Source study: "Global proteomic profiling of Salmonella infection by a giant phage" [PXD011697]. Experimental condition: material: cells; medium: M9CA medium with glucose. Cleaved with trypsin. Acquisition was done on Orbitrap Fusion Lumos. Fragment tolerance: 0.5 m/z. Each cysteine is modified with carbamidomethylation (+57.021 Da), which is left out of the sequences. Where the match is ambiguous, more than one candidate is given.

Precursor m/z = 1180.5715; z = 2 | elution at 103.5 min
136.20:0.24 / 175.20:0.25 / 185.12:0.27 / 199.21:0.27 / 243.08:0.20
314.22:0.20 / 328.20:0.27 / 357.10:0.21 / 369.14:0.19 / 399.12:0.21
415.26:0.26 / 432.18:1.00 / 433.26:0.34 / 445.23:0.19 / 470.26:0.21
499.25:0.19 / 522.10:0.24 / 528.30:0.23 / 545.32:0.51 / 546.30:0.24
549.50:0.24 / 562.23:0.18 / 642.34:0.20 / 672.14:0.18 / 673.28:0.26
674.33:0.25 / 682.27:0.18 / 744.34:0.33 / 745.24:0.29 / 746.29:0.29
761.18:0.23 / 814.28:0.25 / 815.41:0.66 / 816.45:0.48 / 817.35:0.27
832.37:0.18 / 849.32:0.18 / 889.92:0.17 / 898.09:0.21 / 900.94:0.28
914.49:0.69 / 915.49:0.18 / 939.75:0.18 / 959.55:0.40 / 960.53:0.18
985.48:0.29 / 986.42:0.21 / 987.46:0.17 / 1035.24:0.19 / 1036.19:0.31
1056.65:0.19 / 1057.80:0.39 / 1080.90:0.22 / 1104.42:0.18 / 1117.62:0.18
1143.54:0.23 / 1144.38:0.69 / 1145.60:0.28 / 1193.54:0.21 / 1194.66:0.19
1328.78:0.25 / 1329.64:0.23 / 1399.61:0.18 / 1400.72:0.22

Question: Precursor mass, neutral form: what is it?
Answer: It comes to 2359.128 Da, via (m/z − 1.00728) × 2.

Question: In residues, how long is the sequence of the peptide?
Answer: The peptide is 23 residues long.

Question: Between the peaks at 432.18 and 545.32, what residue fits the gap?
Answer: The residue mass of leucine or isoleucine (L/I) is 113.08, which matches the gap of 113.14.

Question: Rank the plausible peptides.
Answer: DANNM[+15.9949]TDALAALSAAVAAQLPCR
Posterior probability: 0.99

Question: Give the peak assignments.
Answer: 175.20 y1, 415.26 b4 or y3-NH3, 432.18 y3, 433.26 y3 iso1, 528.30 y4-NH3, 545.32 y4, 546.30 y4 iso1, 562.23 b5, 673.28 y5, 744.34 y6, 761.18 b7-NH3, 815.41 y7, 849.32 b8, 914.49 y8, 915.49 y8 iso1, 985.48 y9, 986.42 y9 iso1, 1056.65 y10, 1104.42 b11, 1143.54 y11